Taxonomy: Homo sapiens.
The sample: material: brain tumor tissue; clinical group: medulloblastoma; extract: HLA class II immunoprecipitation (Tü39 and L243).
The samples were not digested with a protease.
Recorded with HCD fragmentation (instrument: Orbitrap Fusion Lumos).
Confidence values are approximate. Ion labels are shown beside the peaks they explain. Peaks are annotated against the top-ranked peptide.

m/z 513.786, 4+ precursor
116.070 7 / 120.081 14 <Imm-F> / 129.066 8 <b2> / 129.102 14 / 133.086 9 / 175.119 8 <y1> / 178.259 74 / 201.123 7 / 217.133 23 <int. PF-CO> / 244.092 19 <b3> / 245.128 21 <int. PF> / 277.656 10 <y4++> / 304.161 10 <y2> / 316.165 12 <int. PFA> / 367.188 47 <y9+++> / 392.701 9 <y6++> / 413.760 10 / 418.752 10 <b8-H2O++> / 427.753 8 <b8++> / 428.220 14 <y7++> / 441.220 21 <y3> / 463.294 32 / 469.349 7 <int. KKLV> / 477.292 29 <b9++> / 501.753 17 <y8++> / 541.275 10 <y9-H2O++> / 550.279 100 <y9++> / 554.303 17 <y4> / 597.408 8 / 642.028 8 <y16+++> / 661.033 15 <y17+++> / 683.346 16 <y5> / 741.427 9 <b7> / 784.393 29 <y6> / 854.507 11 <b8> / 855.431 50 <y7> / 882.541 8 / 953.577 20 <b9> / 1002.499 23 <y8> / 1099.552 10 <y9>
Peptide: AGDLQKKLVPFATELHER [0.99]
Modified residues: none
Protein: Apolipoprotein A-IV (APOA4, P06727)
Order not shown by the fragments: L4-K7